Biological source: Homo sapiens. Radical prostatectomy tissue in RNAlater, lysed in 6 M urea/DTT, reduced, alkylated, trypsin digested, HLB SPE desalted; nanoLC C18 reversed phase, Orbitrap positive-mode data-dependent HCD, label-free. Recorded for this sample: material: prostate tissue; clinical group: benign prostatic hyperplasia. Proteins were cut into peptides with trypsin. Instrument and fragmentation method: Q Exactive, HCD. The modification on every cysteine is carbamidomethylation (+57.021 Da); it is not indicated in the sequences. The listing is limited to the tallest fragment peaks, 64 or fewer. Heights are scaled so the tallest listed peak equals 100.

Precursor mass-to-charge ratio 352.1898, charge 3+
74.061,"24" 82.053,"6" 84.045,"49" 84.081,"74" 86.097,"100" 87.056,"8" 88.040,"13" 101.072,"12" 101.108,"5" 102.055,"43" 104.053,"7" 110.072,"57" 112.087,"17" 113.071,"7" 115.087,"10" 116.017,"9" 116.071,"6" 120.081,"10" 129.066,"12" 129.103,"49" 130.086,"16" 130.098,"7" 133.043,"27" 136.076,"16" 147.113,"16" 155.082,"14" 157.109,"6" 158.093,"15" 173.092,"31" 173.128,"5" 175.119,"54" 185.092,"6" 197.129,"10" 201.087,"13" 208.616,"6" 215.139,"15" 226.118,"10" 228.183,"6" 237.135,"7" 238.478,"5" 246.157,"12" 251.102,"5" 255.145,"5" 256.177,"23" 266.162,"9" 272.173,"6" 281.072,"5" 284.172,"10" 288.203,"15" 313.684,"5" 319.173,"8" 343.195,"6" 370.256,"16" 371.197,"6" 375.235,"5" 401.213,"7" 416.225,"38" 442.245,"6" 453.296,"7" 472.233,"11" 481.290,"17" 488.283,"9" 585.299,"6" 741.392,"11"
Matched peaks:
* 147.113 = y1 +K
* 74.061 = y1(2+)
* 284.172 = y2 +H
* 741.392 = y6
* 371.197 = y6(2+)
* 201.087 = b2 +EA
* 129.103 = y1-H2O
* 130.086 = y1-NH3
* 266.162 = y2-H2O
* 102.055 = a1
* 173.092 = a2
* 84.045 = E-H2O immonium
* 84.081 = K-NH3 immonium
* 86.097 = L/I immonium
* 101.108 = K immonium
* 110.072 = H immonium
Suggested sequence: EALAEKEHK, probability 85%
Mods: none | Calculated mass: 1053.5455 Da | Mass error: +2.0 ppm | Explained intensity: 49% | Cleavages seen: 4 of 8 | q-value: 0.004 | Taxon: Homo sapiens | Observed mass: 1053.548 Da